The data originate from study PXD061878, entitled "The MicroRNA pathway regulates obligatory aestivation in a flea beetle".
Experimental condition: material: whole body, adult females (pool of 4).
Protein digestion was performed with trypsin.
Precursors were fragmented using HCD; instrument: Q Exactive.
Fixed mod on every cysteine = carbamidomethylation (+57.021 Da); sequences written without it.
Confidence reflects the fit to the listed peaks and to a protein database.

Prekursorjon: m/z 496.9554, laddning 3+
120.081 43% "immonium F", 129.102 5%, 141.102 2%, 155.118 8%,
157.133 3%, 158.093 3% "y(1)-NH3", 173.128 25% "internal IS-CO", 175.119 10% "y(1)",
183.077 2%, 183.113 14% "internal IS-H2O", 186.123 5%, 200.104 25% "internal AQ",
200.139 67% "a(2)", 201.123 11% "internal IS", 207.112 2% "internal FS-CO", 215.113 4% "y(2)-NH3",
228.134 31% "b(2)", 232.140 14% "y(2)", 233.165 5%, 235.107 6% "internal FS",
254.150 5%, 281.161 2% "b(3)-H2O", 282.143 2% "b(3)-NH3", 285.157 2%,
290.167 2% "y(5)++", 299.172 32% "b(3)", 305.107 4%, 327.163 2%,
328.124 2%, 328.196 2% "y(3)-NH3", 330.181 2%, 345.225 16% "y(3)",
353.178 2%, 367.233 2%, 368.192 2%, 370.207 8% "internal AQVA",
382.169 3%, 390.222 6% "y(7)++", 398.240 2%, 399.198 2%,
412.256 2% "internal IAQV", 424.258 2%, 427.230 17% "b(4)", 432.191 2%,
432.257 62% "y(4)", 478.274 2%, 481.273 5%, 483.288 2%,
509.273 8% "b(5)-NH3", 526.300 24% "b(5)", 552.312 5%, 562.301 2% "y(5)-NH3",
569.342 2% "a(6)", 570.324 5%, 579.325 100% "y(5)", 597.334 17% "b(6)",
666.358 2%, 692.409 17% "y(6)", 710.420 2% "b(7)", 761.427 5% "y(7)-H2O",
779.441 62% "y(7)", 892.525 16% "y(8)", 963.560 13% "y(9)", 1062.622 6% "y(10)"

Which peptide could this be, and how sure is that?
NIAQVAISLFSLGR 99%

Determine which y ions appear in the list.
y1, y2, y3, y4, y5, y6, y7, y8, y9 and y10.

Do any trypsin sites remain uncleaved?
No.

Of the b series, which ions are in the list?
b2, b3, b4, b5, b6 and b7.